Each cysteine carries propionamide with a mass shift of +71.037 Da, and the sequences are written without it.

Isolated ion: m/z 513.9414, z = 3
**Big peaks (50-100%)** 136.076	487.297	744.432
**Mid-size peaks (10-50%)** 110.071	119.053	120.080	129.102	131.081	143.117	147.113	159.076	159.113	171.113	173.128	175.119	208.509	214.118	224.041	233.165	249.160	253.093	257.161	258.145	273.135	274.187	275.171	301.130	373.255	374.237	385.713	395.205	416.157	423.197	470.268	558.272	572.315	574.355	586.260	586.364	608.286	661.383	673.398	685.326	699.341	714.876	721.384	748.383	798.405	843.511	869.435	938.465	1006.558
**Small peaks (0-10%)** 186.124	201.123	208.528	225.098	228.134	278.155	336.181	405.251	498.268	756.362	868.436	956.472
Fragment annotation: 129.102 y1-H2O, 136.076 imm(Y), 147.113 y1, 249.160 a2, 257.161 y2-H2O, 258.145 y2-NH3, 275.171 y2, 374.237 y3, 405.251 b3, 574.355 y5, 661.383 y6, 748.383 b6
Leading candidate: LYKLDDMSSIVQK, probability 0.99
Molecular formula: C68H114N16O22S; Calculated monoisotopic mass: 1538.8014 Da; Error: +0.6 ppm; Bonds covered: 7 of 12; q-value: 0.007; Source protein: Nuclear RNA export factor 1 (Nxf1, Q99JX7); Residues: 276-288; Protein's organism: Mus musculus; Measured neutral mass: 1538.802 Da; Residues the ladder does not order: L1-K3, L4-D6, S9-I10
Probably co-isolated: LGIDHYVASVNVVR (3+, m/z 514.62): 171.113 b2, 175.119 y1, 274.187 y2, 373.255 y3, 487.297 y4, 586.364 y5, 673.398 y6, 699.341 b6, 744.432 y7

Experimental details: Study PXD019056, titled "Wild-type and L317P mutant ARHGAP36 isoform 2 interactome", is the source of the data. Taxon: Mus musculus. The proteins had been digested by trypsin.